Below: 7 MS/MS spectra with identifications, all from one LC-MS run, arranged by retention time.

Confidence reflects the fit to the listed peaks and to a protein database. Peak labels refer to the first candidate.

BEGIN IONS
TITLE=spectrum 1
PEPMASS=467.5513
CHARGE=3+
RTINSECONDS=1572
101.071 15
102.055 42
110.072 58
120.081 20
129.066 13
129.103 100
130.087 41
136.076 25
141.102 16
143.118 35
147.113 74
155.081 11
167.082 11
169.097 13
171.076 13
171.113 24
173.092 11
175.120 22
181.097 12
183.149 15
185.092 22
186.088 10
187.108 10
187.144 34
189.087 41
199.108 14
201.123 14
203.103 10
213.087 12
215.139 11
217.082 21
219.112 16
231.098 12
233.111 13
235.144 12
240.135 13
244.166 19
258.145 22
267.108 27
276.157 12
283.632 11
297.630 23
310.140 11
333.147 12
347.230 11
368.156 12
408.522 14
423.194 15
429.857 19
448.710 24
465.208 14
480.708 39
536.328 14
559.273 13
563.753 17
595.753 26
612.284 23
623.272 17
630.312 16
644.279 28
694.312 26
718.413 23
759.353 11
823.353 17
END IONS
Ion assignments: 102.055 = immonium E; 110.072 = immonium H; 129.103 = y1-H2O; 130.087 = y1-NH3; 147.113 = y1; 183.149 = a2; 258.145 = y2-H2O; 276.157 = y2; 368.156 = int(TEH); 423.194 = y3; 429.857 = y11 3+; 448.710 = y8-CH4SO 2+; 465.208 = int(PTEH); 480.708 = y8 2+; 559.273 = y5-CH4SO; 563.753 = y10-CH4SO 2+; 595.753 = y10 2+; 612.284 = y11-CH4SO 2+; 623.272 = y5; 630.312 = y6-CH4SO; 644.279 = y11 2+; 694.312 = y6; 759.353 = y7-CH4SO; 823.353 = y7
Best match: LPTEHEAAEM(ox)EK
Conf.: confident

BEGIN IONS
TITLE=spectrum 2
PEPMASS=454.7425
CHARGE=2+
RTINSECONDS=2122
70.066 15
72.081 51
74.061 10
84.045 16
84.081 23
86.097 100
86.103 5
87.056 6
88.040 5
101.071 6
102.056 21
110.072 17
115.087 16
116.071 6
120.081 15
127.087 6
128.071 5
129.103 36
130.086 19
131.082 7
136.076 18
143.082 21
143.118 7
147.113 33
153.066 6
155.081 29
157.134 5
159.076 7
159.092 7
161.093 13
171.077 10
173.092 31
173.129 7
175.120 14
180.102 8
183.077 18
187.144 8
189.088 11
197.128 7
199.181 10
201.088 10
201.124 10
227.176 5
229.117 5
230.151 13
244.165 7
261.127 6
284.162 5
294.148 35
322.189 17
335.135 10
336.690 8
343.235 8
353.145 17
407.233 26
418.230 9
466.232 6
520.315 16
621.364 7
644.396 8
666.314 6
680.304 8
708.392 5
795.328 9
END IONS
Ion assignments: 74.061 = immonium T; 84.045 = immonium E-H2O; 84.081 = immonium K-NH3; 86.097 = immonium L/I; 102.056 = a1; 129.103 = y1-H2O; 130.086 = y1-NH3; 147.113 = y1; 173.092 = a2; 183.077 = b2-H2O; 201.088 = b2; 230.151 = y2-CH4SO; 294.148 = y2; 343.235 = y3-CH4SO; 407.233 = y3; 520.315 = y4; 621.364 = y5; 644.396 = y6-CH4SO; 708.392 = y6
Best match: EASTLIM(ox)K
Conf.: confident

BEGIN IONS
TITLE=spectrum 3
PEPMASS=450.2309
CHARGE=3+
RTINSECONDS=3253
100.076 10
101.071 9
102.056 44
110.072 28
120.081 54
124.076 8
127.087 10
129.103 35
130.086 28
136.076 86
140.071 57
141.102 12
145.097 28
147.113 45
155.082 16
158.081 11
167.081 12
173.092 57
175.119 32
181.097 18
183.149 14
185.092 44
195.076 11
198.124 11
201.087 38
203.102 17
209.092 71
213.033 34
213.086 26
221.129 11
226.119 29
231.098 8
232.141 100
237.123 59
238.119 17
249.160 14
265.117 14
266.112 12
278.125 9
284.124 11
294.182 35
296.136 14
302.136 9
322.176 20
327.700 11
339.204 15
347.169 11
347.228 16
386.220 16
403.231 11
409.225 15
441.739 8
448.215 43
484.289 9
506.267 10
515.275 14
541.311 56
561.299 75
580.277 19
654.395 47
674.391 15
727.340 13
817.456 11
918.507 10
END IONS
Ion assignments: 102.056 = a1; 110.072 = immonium H; 129.103 = y1-H2O; 130.086 = y1-NH3; 136.076 = immonium Y; 147.113 = y1; 203.102 = a2; 213.086 = b2-H2O; 231.098 = b2; 278.125 = int(GHT-H2O); 284.124 = b3-H2O; 296.136 = int(GHT); 302.136 = b3; 327.700 = y6 2+; 347.228 = y3; 484.289 = y4; 515.275 = y9-H2O 2+; 541.311 = y5; 654.395 = y6; 817.456 = y7; 918.507 = y8
Best match: ETAETYLGHTVK
Conf.: confident

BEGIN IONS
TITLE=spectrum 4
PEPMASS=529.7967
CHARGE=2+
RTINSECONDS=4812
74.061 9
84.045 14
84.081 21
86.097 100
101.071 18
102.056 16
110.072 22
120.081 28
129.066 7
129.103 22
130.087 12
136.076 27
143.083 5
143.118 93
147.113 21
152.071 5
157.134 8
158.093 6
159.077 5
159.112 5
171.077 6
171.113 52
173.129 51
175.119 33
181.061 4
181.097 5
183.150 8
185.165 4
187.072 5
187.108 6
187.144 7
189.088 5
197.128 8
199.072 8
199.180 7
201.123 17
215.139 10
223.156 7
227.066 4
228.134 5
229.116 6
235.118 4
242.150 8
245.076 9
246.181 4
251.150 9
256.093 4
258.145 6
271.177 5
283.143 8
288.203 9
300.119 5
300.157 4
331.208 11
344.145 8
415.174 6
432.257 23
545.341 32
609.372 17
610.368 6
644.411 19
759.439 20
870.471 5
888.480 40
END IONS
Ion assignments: 74.061 = immonium T; 84.045 = immonium E-H2O; 86.097 = immonium L/I; 102.056 = immonium E; 143.118 = a2; 158.093 = y1-NH3; 159.077 = int(TG); 171.113 = b2; 175.119 = y1; 187.144 = int(IT-CO); 197.128 = int(IT-H2O); 215.139 = int(IT); 227.066 = int(ED-H2O); 245.076 = int(ED); 258.145 = int(TGV); 300.157 = b3; 331.208 = y3; 344.145 = int(VED); 432.257 = y4; 545.341 = y5; 644.411 = y6; 759.439 = y7; 870.471 = y8-H2O; 888.480 = y8
Best match: AVEDVITGVR
Conf.: confident

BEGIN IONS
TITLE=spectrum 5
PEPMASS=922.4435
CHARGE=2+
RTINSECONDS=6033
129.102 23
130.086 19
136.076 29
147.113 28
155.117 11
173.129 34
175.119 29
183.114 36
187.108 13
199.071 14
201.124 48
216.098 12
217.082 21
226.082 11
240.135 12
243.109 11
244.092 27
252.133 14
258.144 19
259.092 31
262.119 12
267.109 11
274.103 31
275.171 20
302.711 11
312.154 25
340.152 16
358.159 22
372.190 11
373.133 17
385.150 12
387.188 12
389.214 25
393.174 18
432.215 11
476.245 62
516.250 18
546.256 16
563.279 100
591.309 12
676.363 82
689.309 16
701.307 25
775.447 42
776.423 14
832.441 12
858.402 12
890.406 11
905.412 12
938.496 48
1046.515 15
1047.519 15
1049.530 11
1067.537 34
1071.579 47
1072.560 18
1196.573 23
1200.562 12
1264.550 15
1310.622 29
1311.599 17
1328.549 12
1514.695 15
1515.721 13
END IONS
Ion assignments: 129.102 = y1-H2O; 130.086 = y1-NH3; 136.076 = immonium Y; 147.113 = y1; 173.129 = a2; 183.114 = b2-H2O; 199.071 = int(SE-H2O); 201.124 = b2; 216.098 = int(NE-CO); 217.082 = int(SE); 226.082 = int(NE-H2O); 243.109 = int(NQ); 244.092 = int(NE); 258.144 = y2-NH3; 259.092 = int(EE); 262.119 = int(FN); 274.103 = int(SEG); 275.171 = y2; 312.154 = b3-H2O; 372.190 = y3-NH3; 373.133 = int(NEE); 387.188 = b4; 389.214 = y3; 476.245 = y4; 516.250 = b5-H2O; 546.256 = y5-NH3; 563.279 = y5; 676.363 = y6; 938.496 = y8; 1049.530 = y9-H2O; 1067.537 = y9; 1196.573 = y10; 1310.622 = y11
Best match: LSEGFNEEYVLSSNQK
Conf.: confident

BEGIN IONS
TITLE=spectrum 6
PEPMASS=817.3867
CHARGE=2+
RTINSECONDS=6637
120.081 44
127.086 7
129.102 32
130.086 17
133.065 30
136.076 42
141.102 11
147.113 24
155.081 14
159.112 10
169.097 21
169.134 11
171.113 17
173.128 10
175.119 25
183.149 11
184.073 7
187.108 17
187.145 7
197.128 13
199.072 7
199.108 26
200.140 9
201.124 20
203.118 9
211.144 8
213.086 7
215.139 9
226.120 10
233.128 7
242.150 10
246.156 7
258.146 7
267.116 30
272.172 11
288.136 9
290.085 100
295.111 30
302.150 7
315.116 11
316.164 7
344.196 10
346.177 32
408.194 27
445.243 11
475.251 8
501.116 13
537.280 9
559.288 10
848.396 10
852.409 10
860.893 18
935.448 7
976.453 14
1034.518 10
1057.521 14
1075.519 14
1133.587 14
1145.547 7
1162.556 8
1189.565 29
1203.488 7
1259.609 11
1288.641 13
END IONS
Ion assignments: 120.081 = immonium F; 129.102 = y1-H2O; 130.086 = y1-NH3; 147.113 = y1; 258.146 = y2-H2O; 267.116 = a2; 295.111 = b2; 344.196 = b3-CH4SO; 408.194 = b3; 475.251 = y4; 852.409 = y7; 935.448 = y8-CH4SO; 1034.518 = y9-CH4SO
Best match: M(ox)FIQVM(ox)TFEQAEK
Conf.: fairly confident

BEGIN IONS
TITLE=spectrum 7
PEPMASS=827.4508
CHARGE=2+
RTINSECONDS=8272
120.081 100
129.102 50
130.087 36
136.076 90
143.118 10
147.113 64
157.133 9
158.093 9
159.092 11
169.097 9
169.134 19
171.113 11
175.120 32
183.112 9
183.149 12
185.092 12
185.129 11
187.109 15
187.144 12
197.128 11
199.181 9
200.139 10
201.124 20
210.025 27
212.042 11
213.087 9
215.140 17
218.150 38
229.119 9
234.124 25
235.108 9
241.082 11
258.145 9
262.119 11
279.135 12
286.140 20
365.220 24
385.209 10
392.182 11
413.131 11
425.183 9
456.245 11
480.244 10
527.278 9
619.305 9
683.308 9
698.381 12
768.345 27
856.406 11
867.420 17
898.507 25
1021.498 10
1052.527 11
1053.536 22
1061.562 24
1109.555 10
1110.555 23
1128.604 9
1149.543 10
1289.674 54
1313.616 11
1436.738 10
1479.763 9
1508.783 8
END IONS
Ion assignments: 120.081 = immonium F; 129.102 = y1-H2O; 130.087 = y1-NH3; 136.076 = immonium Y; 147.113 = y1; 157.133 = a2; 185.129 = b2; 200.139 = y2-H2O; 201.124 = y2-NH3; 218.150 = y2; 229.119 = int(LD); 365.220 = y3; 392.182 = int(YLD); 480.244 = y4; 698.381 = b6; 898.507 = b8; 1053.536 = y9-H2O; 1061.562 = b9; 1289.674 = b11; 1436.738 = b12
Best match: IAERLDSLYLDFAK
Conf.: confident

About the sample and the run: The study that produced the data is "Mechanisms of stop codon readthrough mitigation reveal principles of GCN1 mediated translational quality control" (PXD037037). The study's record names Caenorhabditis elegans and Homo sapiens. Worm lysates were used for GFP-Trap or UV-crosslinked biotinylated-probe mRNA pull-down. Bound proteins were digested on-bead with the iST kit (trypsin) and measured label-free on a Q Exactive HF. Digest: trypsin. Instrument: Q Exactive HF; fragmentation: HCD.